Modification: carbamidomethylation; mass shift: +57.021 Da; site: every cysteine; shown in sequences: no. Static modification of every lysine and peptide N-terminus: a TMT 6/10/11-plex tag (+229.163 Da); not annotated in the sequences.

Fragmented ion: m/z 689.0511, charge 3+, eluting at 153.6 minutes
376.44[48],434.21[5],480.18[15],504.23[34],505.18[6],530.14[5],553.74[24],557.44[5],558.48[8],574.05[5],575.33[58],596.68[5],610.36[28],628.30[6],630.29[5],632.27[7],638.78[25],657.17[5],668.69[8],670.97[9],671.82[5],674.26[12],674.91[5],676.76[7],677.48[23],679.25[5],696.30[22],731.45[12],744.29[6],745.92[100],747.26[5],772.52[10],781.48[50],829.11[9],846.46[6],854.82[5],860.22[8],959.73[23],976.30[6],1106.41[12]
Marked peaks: 376.44 -> y1, 504.23 -> y2, 731.45 -> y5, 846.46 -> y6, 959.73 -> y7, 860.22 -> b5, 610.36 -> b8 2+, 781.48 -> b12 2+, 772.52 -> b12-H2O 2+, 480.18 -> y7 2+ or b6 2+, 553.74 -> b7 2+ or y8 2+, 575.33 -> y3 or b3, 674.26 -> b4 or y4, 696.30 -> b10 2+ or y10 2+, 745.92 -> y11 2+ or b11 2+, 1106.41 -> b7 or y8, 505.18 -> y2 isotope
What it could be:
#1 Q(+0.98)TDVWVFLDGVAQK (0.25)
Observed mass: 2064.131 Da

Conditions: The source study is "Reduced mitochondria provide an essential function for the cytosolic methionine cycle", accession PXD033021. Species sampled: Paratrimastix pyriformis. Sample details: material: cells; tmt channels: differential centrifugation subcellular fractions (LOPIT). The proteins underwent trypsin digestion. Measured on Orbitrap Fusion (CID). Fragment m/z values are accurate only to about 0.5.